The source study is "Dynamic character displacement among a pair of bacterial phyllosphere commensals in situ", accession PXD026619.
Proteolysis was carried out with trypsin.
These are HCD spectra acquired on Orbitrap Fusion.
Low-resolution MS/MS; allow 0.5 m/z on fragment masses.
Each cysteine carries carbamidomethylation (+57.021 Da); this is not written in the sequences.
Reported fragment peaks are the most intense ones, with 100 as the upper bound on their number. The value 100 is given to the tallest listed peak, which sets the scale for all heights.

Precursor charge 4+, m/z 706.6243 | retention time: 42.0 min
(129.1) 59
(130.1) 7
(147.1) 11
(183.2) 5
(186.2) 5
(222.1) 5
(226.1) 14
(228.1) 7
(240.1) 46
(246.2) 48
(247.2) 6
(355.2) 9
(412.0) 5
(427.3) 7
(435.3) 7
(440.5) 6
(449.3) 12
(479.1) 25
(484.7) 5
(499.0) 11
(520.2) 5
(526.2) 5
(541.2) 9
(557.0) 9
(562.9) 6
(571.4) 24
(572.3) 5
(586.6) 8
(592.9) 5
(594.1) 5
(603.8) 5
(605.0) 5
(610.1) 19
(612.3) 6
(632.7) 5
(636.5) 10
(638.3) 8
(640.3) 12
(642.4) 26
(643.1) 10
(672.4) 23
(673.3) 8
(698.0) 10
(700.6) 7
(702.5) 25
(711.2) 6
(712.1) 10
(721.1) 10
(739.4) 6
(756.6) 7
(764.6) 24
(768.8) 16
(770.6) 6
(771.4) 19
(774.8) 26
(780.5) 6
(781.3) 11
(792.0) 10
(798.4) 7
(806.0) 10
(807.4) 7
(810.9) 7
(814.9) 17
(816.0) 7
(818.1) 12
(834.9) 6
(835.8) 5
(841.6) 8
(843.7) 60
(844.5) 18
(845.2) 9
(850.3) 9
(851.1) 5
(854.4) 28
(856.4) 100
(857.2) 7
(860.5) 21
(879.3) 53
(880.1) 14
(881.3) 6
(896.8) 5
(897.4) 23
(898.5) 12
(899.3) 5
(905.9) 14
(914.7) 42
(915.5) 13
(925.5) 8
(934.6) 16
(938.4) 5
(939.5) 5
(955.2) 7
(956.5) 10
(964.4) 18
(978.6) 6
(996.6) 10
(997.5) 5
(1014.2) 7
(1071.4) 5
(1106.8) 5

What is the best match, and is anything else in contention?
EKPQEGEVVAAGTGAKAEDGKVTPLDVK
Confidence: 0.99
Next best: none in contention

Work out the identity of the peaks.
y1-H2O at 129.1, y1 at 147.1, y2-H2O at 228.1, b2-H2O at 240.1, y2 at 246.2, b3 at 355.2, b8²⁺ at 449.3, b9²⁺ at 499.0, y5 at 571.4, y5 isotope at 572.3, y19³⁺ at 610.1, b5 at 612.3, y12²⁺ or b20-H2O³⁺ at 636.5, y6 at 672.4, y6 isotope at 673.3, y15²⁺ at 764.6, y7 at 771.4, b7-NH3 or y24³⁺ at 781.3, b7 at 798.4, y16-H2O²⁺ at 806.0, y16²⁺ at 814.9, y17²⁺ at 843.7, y26³⁺ at 856.4, y18²⁺ at 879.3, b8 at 897.4, b8 isotope at 898.5, y19²⁺ at 914.7, b19-H2O²⁺ at 925.5, b19²⁺ at 934.6, y9 at 956.5, y20²⁺ at 964.4, b9-H2O at 978.6, b9 at 996.6, b9 isotope at 997.5, y23²⁺ at 1106.8

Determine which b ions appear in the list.
b3, b5, b7, b8, b9 and b19.

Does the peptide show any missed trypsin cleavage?
Cleavage did not occur after K16 and K21; the total is 2.